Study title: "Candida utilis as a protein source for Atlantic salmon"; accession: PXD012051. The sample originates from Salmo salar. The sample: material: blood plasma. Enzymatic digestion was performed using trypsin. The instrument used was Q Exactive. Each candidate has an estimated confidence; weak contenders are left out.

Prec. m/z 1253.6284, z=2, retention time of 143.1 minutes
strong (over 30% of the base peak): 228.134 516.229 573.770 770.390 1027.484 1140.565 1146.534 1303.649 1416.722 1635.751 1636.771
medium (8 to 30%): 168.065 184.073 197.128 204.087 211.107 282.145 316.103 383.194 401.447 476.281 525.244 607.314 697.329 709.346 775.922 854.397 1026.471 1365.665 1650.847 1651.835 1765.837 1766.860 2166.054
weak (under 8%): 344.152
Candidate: VQLPTTTDSFLYLGAEYMSTIR (very high, 99%)
Modified residues: none
Precursor error: -1.5 ppm
Explained intensity: 54%
Backbone bonds with an ion: 11 of 21
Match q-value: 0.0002
Cleavage: one end was not made by the enzyme
Ion assignments: b2-NH3 = 211.107, b2 = 228.134, y4 = 476.281, PTTTD internal = 516.229, y5 = 607.314, y6 = 770.390, y18-NH3^2 = 1026.471, y9 = 1027.484, y10 = 1140.565, y11 = 1303.649, y12 = 1416.722, y14 = 1650.847, y15 = 1765.837, y19 = 2166.054